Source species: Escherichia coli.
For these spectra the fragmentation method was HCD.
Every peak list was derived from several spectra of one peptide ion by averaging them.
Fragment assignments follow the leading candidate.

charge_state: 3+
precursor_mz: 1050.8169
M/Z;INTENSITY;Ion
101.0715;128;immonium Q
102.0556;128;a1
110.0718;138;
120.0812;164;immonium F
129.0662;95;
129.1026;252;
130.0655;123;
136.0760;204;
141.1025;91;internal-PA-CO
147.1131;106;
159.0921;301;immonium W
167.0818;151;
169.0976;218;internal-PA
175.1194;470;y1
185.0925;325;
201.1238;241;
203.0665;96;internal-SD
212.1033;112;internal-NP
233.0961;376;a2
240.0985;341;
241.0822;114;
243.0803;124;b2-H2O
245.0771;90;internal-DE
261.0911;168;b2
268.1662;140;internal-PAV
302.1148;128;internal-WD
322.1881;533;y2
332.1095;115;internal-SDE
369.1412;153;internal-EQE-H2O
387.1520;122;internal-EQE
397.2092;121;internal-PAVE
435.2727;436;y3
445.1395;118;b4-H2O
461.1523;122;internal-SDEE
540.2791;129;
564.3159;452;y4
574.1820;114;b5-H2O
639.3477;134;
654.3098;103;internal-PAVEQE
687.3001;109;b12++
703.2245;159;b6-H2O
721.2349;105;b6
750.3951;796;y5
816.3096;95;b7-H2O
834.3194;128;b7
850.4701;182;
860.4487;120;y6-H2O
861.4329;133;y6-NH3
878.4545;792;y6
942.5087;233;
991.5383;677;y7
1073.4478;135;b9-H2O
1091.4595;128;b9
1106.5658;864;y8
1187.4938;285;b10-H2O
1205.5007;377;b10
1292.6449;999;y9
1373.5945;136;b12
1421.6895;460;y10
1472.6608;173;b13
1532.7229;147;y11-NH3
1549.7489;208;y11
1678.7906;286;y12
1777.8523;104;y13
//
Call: EMSDEELKENPAVEQEWDIQWEIFR 99%
Mods: none
Elemental formula: C139H204N34O48S
Matched intensity: 82%
Cleavages seen: 18 of 24
Protein match: Uncharacterized protein YjaG (yjaG, P32680)